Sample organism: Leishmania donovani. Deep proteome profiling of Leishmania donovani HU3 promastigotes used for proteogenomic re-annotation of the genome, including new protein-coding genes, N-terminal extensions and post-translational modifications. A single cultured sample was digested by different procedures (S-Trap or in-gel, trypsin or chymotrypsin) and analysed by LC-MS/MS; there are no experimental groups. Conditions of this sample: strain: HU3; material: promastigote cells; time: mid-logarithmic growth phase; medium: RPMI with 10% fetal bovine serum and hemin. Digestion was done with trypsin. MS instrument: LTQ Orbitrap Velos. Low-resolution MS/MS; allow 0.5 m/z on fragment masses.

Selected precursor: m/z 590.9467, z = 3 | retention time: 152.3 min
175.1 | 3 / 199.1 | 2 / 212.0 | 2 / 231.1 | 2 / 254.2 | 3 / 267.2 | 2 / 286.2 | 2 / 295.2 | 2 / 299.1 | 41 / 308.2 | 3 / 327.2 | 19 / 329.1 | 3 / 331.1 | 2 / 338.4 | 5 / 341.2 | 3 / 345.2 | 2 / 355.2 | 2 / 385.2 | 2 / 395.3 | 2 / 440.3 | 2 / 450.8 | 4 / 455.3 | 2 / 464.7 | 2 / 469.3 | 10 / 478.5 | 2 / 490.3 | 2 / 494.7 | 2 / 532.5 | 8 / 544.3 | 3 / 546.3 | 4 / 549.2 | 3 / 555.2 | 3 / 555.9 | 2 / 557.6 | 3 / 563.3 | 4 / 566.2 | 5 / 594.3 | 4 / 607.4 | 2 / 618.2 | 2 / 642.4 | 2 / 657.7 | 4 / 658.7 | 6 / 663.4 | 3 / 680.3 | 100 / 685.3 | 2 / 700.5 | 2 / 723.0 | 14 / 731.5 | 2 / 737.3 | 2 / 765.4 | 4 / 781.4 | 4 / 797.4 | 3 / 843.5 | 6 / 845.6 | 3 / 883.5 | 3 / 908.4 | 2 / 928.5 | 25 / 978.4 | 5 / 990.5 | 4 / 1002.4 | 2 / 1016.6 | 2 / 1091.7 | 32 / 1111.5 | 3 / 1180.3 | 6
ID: YYIGHFFYPNMYR (confident)
Formula: C88H111N19O19S
Mass error: +8.9 ppm
Share of listed intensity explained: 67%
Bonds covered: 6 of 12
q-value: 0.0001
Order not shown by the fragments: I3-F6, P9-N10, M11-Y12
Assignments:
y1 175.1
a2 299.1
b2 327.2
y3 469.3
b8++ 546.3
y4-NH3 566.2
y5-NH3 663.4
y5 680.3
y11++ 723.0
b6 781.4
y6 843.5
b7 928.5
y7 990.5
b8 1091.7